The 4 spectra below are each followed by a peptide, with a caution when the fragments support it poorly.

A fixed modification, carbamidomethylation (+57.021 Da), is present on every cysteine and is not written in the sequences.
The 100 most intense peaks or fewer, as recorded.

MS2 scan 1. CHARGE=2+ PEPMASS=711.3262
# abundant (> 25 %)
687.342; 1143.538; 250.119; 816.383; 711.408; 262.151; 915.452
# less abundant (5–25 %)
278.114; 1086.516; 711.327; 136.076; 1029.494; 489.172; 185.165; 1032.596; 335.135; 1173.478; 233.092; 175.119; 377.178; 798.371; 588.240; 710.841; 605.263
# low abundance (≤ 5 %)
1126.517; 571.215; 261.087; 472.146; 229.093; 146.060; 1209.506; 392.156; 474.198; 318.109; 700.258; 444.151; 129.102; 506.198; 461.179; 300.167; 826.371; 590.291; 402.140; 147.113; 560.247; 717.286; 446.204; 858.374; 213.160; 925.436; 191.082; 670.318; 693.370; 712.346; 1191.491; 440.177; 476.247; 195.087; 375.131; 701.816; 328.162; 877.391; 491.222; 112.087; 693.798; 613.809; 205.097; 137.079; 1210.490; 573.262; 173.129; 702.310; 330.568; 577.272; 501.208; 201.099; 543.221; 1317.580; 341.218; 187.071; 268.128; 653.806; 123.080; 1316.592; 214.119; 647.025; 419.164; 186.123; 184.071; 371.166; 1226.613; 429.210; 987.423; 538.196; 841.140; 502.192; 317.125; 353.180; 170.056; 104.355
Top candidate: NYGGNVEPNVDSR via the M+1 peak (confidence 0.99)
Mods: none; Cleavages seen: 12 of 12; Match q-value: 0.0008; Precursor neutral mass: 1420.638 Da (M+1 peak)
Labelled peaks: y(1)+ 175.119; y(2)+ 262.151; y(3)+ 377.178; y(4)+ 476.247; y(5)+ 590.291; y(6)+ 687.342; y(7)+ 816.383; y(8)+ 915.452; y(9)+ 1029.494; y(10)+ 1086.516; y(11)+ 1143.538; y(12)++ 653.806; b(2)+ 278.114; b(3)+ 335.135; b(4)+ 392.156; b(5)+ 506.198; b(6)+ 605.263; y(5)-NH3+ 573.262; y(6)-NH3+ 670.318; y(7)-H2O+ 798.371; y(11)-NH3+ 1126.517; b(2)-NH3+ 261.087; b(3)-H2O+ 317.125; b(3)-NH3+ 318.109; b(4)-NH3+ 375.131; b(5)-NH3+ 489.172; b(6)-NH3+ 588.240; b(7)-NH3+ 717.286; a(2)+ 250.119; a(6)+ 577.272; prec-H2O++ 701.816; int. NV-CO 186.123; int. NV 214.119; int. GGN 229.093; int. GGNV 328.162; imm(R-NH3) 112.087; imm(Y) 136.076; imm(Y) 13C 137.079

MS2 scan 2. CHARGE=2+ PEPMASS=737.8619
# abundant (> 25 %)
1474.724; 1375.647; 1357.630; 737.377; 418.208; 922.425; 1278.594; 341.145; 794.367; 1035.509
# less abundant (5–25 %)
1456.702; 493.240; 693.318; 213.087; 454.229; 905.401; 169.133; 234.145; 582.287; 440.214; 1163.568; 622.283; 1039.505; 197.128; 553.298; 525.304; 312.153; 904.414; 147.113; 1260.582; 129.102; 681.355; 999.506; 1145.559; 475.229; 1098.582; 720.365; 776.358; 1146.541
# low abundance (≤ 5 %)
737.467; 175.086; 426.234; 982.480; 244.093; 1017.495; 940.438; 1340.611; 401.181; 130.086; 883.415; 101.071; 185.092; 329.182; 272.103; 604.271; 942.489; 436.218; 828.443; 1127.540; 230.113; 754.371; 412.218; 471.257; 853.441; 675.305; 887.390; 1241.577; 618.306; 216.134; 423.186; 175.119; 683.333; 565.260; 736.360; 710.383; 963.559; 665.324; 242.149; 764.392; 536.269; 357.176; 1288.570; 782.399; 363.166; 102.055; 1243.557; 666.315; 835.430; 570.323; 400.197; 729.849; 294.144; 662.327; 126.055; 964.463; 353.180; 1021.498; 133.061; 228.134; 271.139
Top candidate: VPDQLQTAEGW(ox)SK (confidence 0.90)
Mods: oxidation on W11; Cleavages seen: 12 of 12; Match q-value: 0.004; Precursor neutral mass: 1473.709 Da
Labelled peaks: y(1)+ 147.113; y(2)+ 234.145; y(3)+ 436.218; y(4)+ 493.240; y(5)+ 622.283; y(6)+ 693.318; y(7)+ 794.367; y(8)+ 922.425; y(9)+ 1035.509; y(10)+ 1163.568; y(10)++ 582.287; y(11)+ 1278.594; y(12)+ 1375.647; b(2)+ 197.128; b(3)+ 312.153; b(4)+ 440.214; b(5)+ 553.298; b(6)+ 681.355; b(7)+ 782.399; b(8)+ 853.441; b(9)+ 982.480; b(10)+ 1039.505; b(11)+ 1241.577; y(1)-H2O+ 129.102; y(1)-NH3+ 130.086; y(2)-H2O+ 216.134; y(3)-H2O+ 418.208; y(4)-H2O+ 475.229; y(5)-H2O+ 604.271; y(6)-H2O+ 675.305; y(7)-H2O+ 776.358; y(8)-H2O+ 904.414; y(8)-NH3+ 905.401; y(9)-H2O+ 1017.495; y(10)-H2O+ 1145.559; y(10)-NH3+ 1146.541; y(11)-H2O+ 1260.582; y(12)-H2O+ 1357.630; b(3)-H2O+ 294.144; b(4)-NH3+ 423.186; b(5)-NH3+ 536.269; b(7)-H2O+ 764.392; b(8)-H2O+ 835.430; b(9)-H2O+ 964.463; b(10)-H2O+ 1021.498; a(2)+ 169.133; a(4)+ 412.218; a(5)+ 525.304; prec+ 1474.724; int. PD-CO 185.092; int. PD 213.087; int. QT 230.113; int. QL 242.149; int. DQ 244.093; int. PDQ 341.145; int. DQL 357.176; int. PDQL 454.229; int. QLQT 471.257; int. PDQLQT 683.333; imm(Q) 101.071; imm(E) 102.055

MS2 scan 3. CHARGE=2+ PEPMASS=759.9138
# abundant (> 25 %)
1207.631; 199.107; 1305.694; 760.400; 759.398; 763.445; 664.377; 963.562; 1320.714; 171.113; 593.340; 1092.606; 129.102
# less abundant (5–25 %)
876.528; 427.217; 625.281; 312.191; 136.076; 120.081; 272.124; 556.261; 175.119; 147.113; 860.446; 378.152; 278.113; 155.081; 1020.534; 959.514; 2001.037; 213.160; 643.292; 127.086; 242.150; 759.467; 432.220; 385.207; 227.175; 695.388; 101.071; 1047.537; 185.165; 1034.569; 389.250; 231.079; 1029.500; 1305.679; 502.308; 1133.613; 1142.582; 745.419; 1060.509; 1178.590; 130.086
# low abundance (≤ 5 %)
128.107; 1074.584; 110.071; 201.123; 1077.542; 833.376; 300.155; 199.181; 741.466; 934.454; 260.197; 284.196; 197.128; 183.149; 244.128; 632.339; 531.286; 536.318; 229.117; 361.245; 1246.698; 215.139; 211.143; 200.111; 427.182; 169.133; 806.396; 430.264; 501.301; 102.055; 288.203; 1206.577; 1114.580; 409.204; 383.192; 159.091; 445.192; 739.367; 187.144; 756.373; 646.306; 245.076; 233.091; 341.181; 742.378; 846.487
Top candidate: (+26)-TAIDESLVAGFTIR (confidence 0.85)
Mods: an acetaldehyde adduct on the N-terminus; Cleavages seen: 12 of 13; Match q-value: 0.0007; Protein: ATP synthase delta chain, chloroplastic (LOC104229705, A0A1U7X2J7); Precursor neutral mass: 1517.813 Da
Labelled peaks: y(1)+ 175.119; y(2)+ 288.203; y(3)+ 389.250; y(4)+ 536.318; y(5)+ 593.340; y(6)+ 664.377; y(7)+ 763.445; y(8)+ 876.528; y(9)+ 963.562; y(10)+ 1092.606; y(11)+ 1207.631; y(12)+ 1320.714; b(2)+ 199.107; b(3)+ 312.191; b(4)+ 427.217; b(5)+ 556.261; b(6)+ 643.292; b(7)+ 756.373; y(10)-H2O+ 1074.584; b(4)-H2O+ 409.204; b(6)-H2O+ 625.281; a(2)+ 171.113; a(3)+ 284.196; int. LV-CO 185.165; int. TI-CO 187.144; int. TI-H2O 197.128; int. SL 201.123; int. LV 213.160; int. TI 215.139; int. ID 229.117; int. DE 245.076; int. AID 300.155; int. IDES 445.192; imm(E) 102.055; imm(F) 120.081; b(2)+ 13C 200.111

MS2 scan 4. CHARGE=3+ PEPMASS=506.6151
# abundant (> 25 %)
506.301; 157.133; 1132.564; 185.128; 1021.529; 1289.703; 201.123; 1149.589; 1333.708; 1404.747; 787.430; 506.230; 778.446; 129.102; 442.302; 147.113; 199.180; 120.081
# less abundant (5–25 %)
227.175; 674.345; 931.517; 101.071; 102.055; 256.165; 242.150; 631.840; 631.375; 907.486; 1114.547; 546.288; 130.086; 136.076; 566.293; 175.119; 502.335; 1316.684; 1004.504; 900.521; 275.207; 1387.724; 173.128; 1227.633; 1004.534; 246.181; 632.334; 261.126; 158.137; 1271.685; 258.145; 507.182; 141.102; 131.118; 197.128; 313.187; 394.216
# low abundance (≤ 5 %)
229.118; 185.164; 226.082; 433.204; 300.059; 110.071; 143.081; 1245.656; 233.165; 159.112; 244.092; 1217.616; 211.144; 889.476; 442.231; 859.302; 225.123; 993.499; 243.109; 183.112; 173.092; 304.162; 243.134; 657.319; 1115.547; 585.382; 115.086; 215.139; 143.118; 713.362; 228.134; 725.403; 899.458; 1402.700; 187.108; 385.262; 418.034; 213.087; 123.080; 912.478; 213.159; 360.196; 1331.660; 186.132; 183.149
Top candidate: LAALQNEFENVK(me)K (confidence 0.30); else LAALQNEFE(me)NVKK (confidence 0.20)
Precursor neutral mass: 1516.823 Da
Labelled peaks (top candidate): y(1)+ 147.113; y(4)+ 502.335; y(5)+ 631.375; y(6)+ 778.446; y(7)+ 907.486; y(8)+ 1021.529; y(9)+ 1149.589; y(10)++ 631.840; y(11)+ 1333.708; y(12)+ 1404.747; b(2)+ 185.128; b(3)+ 256.165; y(1)-H2O+ 129.102; y(1)-NH3+ 130.086; y(7)-H2O+ 889.476; y(8)-NH3+ 1004.504; y(9)-NH3+ 1132.564; y(9)-H2O++ 566.293; y(10)-NH3+ 1245.656; y(11)-NH3+ 1316.684; y(12)-NH3+ 1387.724; a(2)+ 157.133; int. AA-CO 115.086; int. AA 143.081; int. NE-H2O 226.082; int. LQ 242.150; int. QN 243.109; int. NE 244.092; int. ALQ 313.187; imm(Q) 101.071; imm(E) 102.055; imm(F) 120.081; a(2)+ 13C 158.137; b(2)+ 13C 186.132

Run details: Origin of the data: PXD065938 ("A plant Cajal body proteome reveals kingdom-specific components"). Derived from Nicotiana benthamiana. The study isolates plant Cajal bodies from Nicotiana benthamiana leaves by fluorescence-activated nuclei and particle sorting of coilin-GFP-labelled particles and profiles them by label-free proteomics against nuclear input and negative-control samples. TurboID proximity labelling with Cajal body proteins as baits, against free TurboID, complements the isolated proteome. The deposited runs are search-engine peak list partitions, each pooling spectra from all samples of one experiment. Protease for the digest: trypsin. These are deconvoluted peaks, so an ion of higher charge, the precursor included, can appear at its 1+ m/z.